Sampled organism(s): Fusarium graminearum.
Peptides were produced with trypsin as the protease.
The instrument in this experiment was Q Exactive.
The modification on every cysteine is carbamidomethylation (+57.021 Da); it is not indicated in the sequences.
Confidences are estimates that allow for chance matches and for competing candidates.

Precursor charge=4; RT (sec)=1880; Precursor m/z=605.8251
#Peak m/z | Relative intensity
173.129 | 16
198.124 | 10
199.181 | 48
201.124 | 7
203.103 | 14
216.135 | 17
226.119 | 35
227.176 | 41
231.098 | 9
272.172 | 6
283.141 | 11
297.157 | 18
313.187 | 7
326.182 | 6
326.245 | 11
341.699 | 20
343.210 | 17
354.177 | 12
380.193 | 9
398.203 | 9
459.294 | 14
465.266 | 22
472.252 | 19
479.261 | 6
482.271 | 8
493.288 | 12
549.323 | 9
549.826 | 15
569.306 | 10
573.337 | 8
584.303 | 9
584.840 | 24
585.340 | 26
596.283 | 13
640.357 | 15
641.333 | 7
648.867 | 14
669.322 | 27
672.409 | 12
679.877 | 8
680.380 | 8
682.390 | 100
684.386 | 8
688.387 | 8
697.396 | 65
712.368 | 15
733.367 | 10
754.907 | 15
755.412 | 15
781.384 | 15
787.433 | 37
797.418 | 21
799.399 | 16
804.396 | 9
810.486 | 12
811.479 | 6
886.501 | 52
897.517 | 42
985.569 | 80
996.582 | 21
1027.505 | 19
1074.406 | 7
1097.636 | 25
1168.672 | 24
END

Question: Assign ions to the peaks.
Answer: 272.172: y2, 343.210: y3, 472.252: y4, 585.340: y5, 682.390: y6, 341.699: y6++, 810.486: y7, 897.517: y8, 996.582: y9, 1097.636: y10, 549.323: y10++, 1168.672: y11, 584.840: y11++, 648.867: y12++, 697.396: y13++, 465.266: y13+++, 754.907: y14++, 231.098: b2, 584.303: b6, 641.333: b7, 712.368: b8, 799.399: b9, 1027.505: b11, 326.182: y3-NH3, 640.357: y12-NH3++, 688.387: y13-H2O++, 781.384: b9-H2O, 203.103: a2, 173.129: int. SL-CO, 198.124: int. PQ-CO, 201.124: int. SL, 216.135: int. SK, 226.119: int. PQ, 283.141: int. PGAG, 297.157: int. PQA, 313.187: int. SKP, 354.177: int. PGAGA, 398.203: int. PQAT, 755.412: y14++ 13C

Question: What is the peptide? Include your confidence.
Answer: TEKPGAGASLDPQATVSKPIEAPR, very strong, 99%

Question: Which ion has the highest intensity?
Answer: The peak at m/z 682.390 belongs to y6, i.e. the last 6 residues (PIEAPR), charge 1+.

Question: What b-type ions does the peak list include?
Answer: b2, b6, b7, b8, b9 and b11.

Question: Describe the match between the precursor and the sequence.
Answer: The m/z should be 605.8250 in theory, so the error is +0.2 ppm.